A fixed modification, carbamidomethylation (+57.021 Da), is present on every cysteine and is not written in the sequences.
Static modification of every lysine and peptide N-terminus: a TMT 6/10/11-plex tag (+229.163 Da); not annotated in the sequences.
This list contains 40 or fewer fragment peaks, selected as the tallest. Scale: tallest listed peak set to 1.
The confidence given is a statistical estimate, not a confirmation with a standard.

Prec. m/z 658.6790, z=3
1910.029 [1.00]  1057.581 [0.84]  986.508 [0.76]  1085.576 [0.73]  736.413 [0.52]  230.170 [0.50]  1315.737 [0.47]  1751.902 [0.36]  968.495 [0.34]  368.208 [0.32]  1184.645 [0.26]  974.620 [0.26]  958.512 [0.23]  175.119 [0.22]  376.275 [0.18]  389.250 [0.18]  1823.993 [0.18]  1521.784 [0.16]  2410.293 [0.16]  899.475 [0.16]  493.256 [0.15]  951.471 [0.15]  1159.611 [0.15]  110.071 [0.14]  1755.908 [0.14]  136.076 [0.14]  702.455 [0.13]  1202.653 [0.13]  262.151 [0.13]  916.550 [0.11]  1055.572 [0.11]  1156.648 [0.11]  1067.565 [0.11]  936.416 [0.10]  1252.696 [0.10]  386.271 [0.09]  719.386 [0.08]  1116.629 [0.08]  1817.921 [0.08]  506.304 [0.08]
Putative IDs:
- M[+15.9949]EESYDLKDTLR: 0.90
Molecular formula: C79[13C]8H142N18[15N]2O29S; Precursor mass error: -1.5 ppm; Matched intensity: 16%; Bonds covered: 4 of 11; From protein: Serpin B4 (SERPINB4, P48594); Organism: Homo sapiens
Ion assignments: 230.170: tag ion; 974.620: y6; 175.119: y1; 389.250: y3; 1521.784: b9-CH4SO; 136.076: imm Y; 936.416: b6-CH4SO; 1252.696: y8

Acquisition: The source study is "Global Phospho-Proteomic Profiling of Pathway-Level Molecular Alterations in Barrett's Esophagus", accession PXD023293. Sample origin: Homo sapiens. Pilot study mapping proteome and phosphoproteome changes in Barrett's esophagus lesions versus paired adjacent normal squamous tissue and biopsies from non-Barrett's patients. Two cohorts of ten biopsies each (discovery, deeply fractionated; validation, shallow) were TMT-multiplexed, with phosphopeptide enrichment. Sample conditions: material: esophageal biopsy; multiplexed: Barrett's esophagus, paired adjacent normal and non-Barrett's control biopsies. The proteins were cleaved with trypsin. Measurements were performed with Q Exactive HF-X as the instrument. These are deconvoluted peaks, so an ion of higher charge, the precursor included, can appear at its 1+ m/z.